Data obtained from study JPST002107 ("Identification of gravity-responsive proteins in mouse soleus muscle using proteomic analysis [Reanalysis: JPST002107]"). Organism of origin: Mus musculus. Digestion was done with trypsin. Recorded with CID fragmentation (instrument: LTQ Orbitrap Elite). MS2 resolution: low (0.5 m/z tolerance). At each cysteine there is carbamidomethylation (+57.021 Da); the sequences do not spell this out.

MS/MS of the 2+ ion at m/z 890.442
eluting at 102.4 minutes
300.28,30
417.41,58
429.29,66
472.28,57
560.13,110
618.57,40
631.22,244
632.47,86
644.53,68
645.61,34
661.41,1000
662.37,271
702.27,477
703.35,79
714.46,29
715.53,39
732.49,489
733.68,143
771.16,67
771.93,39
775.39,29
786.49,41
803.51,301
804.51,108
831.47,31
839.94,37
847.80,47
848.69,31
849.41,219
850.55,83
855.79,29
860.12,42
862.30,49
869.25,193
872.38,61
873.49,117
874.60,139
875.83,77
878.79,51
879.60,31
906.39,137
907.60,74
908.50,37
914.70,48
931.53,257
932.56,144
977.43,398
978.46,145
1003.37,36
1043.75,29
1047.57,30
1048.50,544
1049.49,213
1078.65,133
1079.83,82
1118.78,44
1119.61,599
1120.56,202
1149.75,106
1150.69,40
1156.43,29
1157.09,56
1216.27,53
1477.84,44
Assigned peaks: no assignments
Putative peptide: no reliable match
Measured neutral mass: 1778.869 Da